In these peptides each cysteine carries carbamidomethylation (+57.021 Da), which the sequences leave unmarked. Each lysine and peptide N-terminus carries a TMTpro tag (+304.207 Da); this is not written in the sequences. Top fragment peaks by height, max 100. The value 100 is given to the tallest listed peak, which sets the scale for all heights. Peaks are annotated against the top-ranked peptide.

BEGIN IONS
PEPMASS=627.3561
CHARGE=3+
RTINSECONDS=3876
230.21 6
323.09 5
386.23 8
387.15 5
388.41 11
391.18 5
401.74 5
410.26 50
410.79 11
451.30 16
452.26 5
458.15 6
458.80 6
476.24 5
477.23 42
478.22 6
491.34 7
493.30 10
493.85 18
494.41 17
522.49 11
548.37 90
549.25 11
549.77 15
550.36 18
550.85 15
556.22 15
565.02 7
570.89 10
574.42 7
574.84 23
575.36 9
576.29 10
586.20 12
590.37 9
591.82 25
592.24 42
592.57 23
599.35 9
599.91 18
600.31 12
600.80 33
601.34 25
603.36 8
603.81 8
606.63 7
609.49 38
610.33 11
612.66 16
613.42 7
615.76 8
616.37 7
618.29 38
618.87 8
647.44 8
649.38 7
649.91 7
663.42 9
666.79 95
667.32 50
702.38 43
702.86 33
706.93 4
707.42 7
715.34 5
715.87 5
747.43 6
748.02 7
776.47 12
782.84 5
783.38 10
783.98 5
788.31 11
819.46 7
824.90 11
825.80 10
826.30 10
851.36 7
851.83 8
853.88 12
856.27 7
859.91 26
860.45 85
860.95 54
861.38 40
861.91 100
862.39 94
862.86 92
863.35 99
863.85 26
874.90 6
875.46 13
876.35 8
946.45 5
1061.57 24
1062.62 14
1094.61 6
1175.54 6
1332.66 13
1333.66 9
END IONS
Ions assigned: 410.26 is y_4++; 451.30 is y_1+; 452.26 is y_1+ 13C; 477.23 is b_2+; 478.22 is b_2+ 13C; 494.41 is y_6-H2O++; 522.49 is b_7-H2O++; 548.37 is y_2+; 549.25 is y_2+ 13C; 590.37 is b_3+; 600.31 is b_8-H2O++; 609.49 is b_8++; 663.42 is y_3+; 666.79 is b_9++; 702.38 is y_9++; 715.34 is b_10++; 776.47 is b_4+; 819.46 is y_4+; 875.46 is b_5+; 876.35 is b_5+ 13C; 946.45 is b_6+; 1061.57 is b_7+; 1062.62 is b_7+ 13C; 1332.66 is b_9+; 1333.66 is b_9+ 13C
Match: GDLWVADRDPK
Certainty: confident
Modified residues: only the fixed ones | Elemental formula: C72[13C]14H136N18[15N]4O24 | Mass error: +0.8 ppm | Share of listed intensity explained: 29% | Protein match: Lipoprotein LpqB (lpqB, A0A291Q9P2)

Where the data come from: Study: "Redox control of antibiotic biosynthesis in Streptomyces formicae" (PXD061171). The biological material was derived from Streptomyces formicae. The proteins had been digested by trypsin. Mass spectrometer: Orbitrap Eclipse. Fragmentation method: CID. Fragment m/z values are accurate only to about 0.5.